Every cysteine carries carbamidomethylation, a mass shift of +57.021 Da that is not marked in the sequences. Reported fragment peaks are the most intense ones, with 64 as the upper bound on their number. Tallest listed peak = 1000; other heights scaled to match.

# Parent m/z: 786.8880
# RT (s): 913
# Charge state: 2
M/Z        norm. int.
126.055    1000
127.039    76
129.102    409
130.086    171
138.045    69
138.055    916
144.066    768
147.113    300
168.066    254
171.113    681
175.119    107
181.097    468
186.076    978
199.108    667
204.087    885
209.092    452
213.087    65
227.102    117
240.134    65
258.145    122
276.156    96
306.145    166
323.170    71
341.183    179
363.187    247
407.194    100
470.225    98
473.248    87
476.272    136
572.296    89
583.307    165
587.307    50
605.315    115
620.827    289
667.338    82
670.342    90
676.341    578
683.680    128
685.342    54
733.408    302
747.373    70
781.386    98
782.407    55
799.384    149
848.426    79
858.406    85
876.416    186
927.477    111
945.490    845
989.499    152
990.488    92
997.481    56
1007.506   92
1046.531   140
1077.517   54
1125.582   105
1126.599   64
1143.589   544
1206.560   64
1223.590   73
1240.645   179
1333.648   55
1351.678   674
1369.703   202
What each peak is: 147.113 (y1+ +K), 276.156 (y2+ +E), 363.187 (y3+ +S), 476.272 (y4+ +I), 605.315 (y5+ +E), 733.408 (y6+ +K), 945.490 (y8+ +PD), 473.248 (y8++), 1046.531 (y9+ +T), 1143.589 (y10+ +P), 572.296 (y10++), 1240.645 (y11+ +P), 620.827 (y11++), 227.102 (b2+ +EP), 1007.506 (b9+), 1223.590 (b11+ +SE), 129.102 (y1-H2O+), 130.086 (y1-NH3+), 258.145 (y2-H2O+), 587.307 (y5-H2O+), 927.477 (y8-H2O+), 1125.582 (y10-H2O+), 209.092 (b2-H2O+), 306.145 (b3-H2O+), 407.194 (b4-H2O+), 747.373 (b7-H2O+), 876.416 (b8-H2O+), 989.499 (b9-H2O+), 990.488 (b9-NH3+), 1077.517 (b10-NH3+), 1206.560 (b11-NH3+), 199.108 (a2+), 138.055 (oxonium HexNAc fragment), 144.066 (oxonium HexNAc fragment), 168.066 (oxonium HexNAc-2H2O), 186.076 (oxonium HexNAc-H2O), 204.087 (oxonium HexNAc), 685.342 (Y0++), 213.087 (internal PD), 341.183 (internal PDK), 470.225 (internal PDKE), 583.307 (internal PDKEI), 670.342 (internal PDKEIS)
Likeliest peptide: EPPTPDKEISEK with O-linked sugar of composition HexNAc1 (+203.079 Da) (unlocalised)
Probability correct: 90%
Precursor neutral mass: 1571.761 Da

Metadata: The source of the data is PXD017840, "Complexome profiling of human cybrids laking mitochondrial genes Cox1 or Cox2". The biological source of the sample is Homo sapiens. Recorded for this sample: run type: fraction series; strain: 143B osteosarcoma-derived cybrid; genotype: lacking mitochondrial MT-CO2 (Cox2); extract: blue-native gel slice, in-gel tryptic digest; fraction: 30. Digestion protease: trypsin. Fragment spectra were generated by HCD and measured on Q Exactive.